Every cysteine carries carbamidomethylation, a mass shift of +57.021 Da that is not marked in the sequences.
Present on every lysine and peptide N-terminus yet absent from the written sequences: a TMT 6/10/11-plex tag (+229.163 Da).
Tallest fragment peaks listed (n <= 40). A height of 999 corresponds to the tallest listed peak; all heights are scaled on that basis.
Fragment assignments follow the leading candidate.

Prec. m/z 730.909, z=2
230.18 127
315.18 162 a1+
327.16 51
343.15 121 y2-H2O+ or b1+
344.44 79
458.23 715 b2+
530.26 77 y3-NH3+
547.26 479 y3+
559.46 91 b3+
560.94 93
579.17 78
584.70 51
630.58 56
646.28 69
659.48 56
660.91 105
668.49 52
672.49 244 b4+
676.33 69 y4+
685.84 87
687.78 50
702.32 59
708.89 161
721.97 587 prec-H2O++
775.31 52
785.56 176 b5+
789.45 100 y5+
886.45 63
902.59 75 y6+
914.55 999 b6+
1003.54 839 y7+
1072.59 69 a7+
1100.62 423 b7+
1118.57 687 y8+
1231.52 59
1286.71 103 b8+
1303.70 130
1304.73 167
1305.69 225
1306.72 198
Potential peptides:
1) LDTLLEWWR | very high, 99%
Modifications: only the fixed ones
Intensity explained: 74%
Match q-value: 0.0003
Protein match: Transmembrane protein 168 (Tmem168, Q91VX9)
Organism: Mus musculus

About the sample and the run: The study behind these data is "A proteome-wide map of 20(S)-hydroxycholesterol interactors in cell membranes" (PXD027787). Taxonomy: Mus musculus. Sample details: strain: NIH3T3; material: cell lysate; extract: biotinylated 20(S)-hydroxycholesterol probe pulldown; method: TMT6plex labelling, real-time search. The protease used was trypsin. Fragmentation: CID. Fragment m/z values are accurate only to about 0.5.